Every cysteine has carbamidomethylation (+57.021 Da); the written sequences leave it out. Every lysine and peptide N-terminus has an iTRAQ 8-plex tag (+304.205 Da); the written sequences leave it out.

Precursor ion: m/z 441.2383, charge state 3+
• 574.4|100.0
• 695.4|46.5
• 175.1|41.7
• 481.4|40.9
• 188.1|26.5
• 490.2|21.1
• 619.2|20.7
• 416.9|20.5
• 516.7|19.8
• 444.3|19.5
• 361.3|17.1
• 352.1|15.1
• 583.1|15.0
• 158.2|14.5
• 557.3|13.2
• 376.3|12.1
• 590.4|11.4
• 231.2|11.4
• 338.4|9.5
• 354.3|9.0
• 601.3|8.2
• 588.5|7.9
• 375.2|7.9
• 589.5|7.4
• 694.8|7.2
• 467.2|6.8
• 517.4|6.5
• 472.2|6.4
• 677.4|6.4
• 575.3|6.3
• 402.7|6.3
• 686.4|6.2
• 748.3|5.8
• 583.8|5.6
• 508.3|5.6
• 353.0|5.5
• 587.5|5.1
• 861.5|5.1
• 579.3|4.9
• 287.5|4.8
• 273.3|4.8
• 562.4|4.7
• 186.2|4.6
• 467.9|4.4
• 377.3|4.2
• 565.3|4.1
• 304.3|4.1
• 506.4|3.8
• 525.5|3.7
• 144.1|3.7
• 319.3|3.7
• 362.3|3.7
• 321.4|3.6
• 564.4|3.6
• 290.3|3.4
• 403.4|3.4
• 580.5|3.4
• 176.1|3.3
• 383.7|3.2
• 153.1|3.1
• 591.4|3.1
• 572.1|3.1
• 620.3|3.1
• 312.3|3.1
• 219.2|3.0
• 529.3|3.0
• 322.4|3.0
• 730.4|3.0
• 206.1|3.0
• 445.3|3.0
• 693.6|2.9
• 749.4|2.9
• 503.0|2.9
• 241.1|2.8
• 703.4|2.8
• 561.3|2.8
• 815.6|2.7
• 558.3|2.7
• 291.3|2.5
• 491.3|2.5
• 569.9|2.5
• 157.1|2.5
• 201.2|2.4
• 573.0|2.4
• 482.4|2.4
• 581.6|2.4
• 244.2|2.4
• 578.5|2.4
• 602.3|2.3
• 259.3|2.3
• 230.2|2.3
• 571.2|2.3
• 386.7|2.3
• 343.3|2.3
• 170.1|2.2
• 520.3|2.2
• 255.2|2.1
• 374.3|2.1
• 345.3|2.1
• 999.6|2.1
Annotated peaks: 158.2 y1-NH3; 175.1 y1; 231.2 b1++; 352.1 b3++; 361.3 y3; 362.3 y3 isotope; 416.9 b4++; 481.4 b5++; 490.2 y4; 491.3 y4 isotope; 516.7 b6++; 557.3 b2-NH3; 558.3 b2-NH3 isotope; 574.4 b2 or b7++; 601.3 y5-H2O; 602.3 y5-H2O isotope; 619.2 y5; 620.3 y5 isotope; 686.4 b3-NH3; 703.4 b3; 748.3 y6; 749.4 y6 isotope
Peptide matches:
- RLEEEADR	99%
Modified residues: only the fixed ones
Molecular formula: C47[13C]7H92N17[15N]O20
Monoisotopic mass: 1320.6940 Da
Matched intensity: 47%
Observed mass: 1320.693 Da
Order not fixed by the main ion series: none

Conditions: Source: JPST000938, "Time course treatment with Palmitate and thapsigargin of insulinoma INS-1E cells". The material is from Rattus rattus. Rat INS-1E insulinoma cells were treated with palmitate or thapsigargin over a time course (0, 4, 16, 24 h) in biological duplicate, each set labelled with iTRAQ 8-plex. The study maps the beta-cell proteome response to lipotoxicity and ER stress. Recorded for this sample: material: INS-1E insulinoma cells; strain: INS-1E. Protease used: trypsin. The instrument in this experiment was LTQ Orbitrap Velos; ions were fragmented by CID. Fragments were measured at unit resolution, so match them within 0.5 m/z.